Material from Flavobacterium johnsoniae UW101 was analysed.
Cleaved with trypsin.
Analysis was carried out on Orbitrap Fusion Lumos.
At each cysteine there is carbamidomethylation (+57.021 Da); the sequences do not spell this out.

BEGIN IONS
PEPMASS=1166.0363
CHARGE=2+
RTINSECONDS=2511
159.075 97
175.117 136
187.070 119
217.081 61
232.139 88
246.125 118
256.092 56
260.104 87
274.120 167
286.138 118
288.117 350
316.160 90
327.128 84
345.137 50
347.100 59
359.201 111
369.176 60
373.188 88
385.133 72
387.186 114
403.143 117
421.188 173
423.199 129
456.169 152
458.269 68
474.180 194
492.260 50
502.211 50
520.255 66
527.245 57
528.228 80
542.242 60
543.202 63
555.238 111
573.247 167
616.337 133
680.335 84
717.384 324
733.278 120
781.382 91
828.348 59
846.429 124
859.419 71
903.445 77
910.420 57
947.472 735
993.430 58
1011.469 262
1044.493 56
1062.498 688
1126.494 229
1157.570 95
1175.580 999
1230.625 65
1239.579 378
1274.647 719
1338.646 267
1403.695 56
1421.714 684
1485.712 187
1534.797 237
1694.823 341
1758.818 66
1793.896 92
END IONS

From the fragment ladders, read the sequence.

Precursor: m/z 1166.0363; charge: 2+; neutral mass: 2330.058 Da.

With water plus a proton (19.018) as the starting point, the y ladder from the C-terminus reads:
y1 175.117: +156.099 = R
y3 423.199: +248.082 = a gap that fits M(+15.99) + T (order open)
y 680.335: +257.136 = a gap that fits A + W, or E + K, or R + T (order open)
y 781.382: +101.047 = T
y 910.420: +129.038 = E
y 1011.469: +101.049 = T
y 1126.494: +115.025 = D
y 1239.579: +113.085 = L/I
y 1338.646: +99.067 = V
y 1485.712: +147.066 = F
y 1758.818: +273.106 = a gap that fits C(+57.02) + L/I, or S + W (order open)
From the last y ion up to MH+: 572.25 = an unassigned stretch

From a start of one proton (1.007), the b ions read from the N-terminal end:
b 187.070: +186.063 = a gap that fits W, or A + D, or E + G (order open)
b 288.117: +101.047 = T
b 345.137: +57.020 = G
b 474.180: +129.043 = E
b 573.247: +99.067 = V
b 733.278: +160.031 = C(+57.02)
b 993.430: +260.152 = a gap that fits F + L/I (order open)

From b 733.278, y 1485.712 and the neutral mass: 113.08 = L/I

Result: <gap 186.063>TGEVCLFVLDTET<gap 257.136><gap 248.082>R, incomplete where a mass is shown. Read L as L or I.

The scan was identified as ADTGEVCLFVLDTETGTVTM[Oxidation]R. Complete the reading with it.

186.063 = AD (calculated 186.064)
257.136 = GTV (calculated 257.138)
248.082 = TM[Oxidation] (calculated 248.083)
Whole peptide: calculated 2330.077 Da, measured 2330.058.

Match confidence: near certain, 99%
Interpreted peaks:
| m/z | ion |
|---|---|
| 1175.580 | y11-CH4SO |
| 947.472 | y9-CH4SO |
| 1274.647 | y12-CH4SO |
| 1062.498 | y10-CH4SO |
| 1421.714 | y13-CH4SO |
| 1239.579 | y11 |
| 288.117 | b3 |
| 1694.823 | y15-CH4SO |
| 717.384 | y7-CH4SO |
| 1338.646 | y12 |
| 1011.469 | y9 |
| 1534.797 | y14-CH4SO |
| 1126.494 | y10 |
| 474.180 | b5 |
| 1485.712 | y13 |
| 421.188 | internal-CLF |
| 573.247 | b6 |
| 456.169 | b5-H2O |
| 175.117 | y1 |
| 616.337 | y6-CH4SO |
| 423.199 | y3 |
| 846.429 | y8-CH4SO |
| 733.278 | b7 |
| 187.070 | b2 |
| 286.138 | internal-GEV |
| 403.143 | internal-DTGE |
| 387.186 | internal-TGEV |
| 555.238 | b6-H2O |
| 359.201 | y3-CH4SO |
| 159.075 | a2 |
| 1793.896 | y16-CH4SO |
| 781.382 | y7 |
| 373.188 | internal-VCL |
| 680.335 | y6 |
| 327.128 | b4-H2O |
| 458.269 | y4-CH4SO |
| 1758.818 | y15 |
| 520.255 | internal-VCLF |
| 828.348 | b8-H2O |
| 993.430 | b9 |
| 910.420 | y8 |
| 345.137 | b4 |